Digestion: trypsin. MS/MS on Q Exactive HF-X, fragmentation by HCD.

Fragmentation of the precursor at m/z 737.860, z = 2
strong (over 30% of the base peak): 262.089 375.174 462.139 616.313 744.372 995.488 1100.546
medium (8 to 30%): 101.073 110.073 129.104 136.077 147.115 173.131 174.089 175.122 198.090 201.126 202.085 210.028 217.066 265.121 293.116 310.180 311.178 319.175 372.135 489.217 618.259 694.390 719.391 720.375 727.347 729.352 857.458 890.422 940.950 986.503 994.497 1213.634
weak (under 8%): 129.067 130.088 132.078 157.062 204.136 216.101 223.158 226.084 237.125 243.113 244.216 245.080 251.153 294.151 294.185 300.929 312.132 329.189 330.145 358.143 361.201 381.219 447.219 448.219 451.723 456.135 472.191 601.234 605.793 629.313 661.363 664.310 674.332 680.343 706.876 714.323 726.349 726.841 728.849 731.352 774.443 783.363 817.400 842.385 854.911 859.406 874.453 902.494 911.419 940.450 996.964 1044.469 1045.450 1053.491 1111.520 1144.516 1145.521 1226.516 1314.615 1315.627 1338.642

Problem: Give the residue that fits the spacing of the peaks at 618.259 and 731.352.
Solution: A residue mass of 113.084, that of leucine or isoleucine (L/I), matches the observed gap of 113.093.

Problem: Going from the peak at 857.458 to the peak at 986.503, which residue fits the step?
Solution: Gap 129.045: glutamate (E), residue mass 129.043.

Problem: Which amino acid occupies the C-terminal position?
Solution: The residue is arginine (R).

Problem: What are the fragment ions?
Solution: imm. Q 101.07, y1 175.12, b2-CH4SO 198.09, b2 262.09, b3-CH4SO 311.18, y3 319.18, b3-NH3 358.14, b3 375.17, y4 448.22, b4-NH3 472.19, b4 489.22, b5-NH3 601.23, y6 616.31, b5 618.26, b6-NH3 714.32, y7-NH3 727.35, precursor-H2O²⁺ 728.85, precursor-NH3²⁺ 729.35, b6 731.35, y7 744.37, b7-NH3 842.39, y8 857.46, b7 859.41, y9 986.50, y10 1100.55, y11 1213.63

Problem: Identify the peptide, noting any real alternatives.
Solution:
1. M[Oxidation]NLNELQPAEGSR | confident

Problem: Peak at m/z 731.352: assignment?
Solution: m/z 731.352 corresponds to b6, i.e. the first 6 residues (MNLNEL), charge 1+.

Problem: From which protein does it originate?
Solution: Large ribosomal subunit protein uL15 (rplO, A0AB35G061, Leuconostoc gelidum), residues 1 to 13.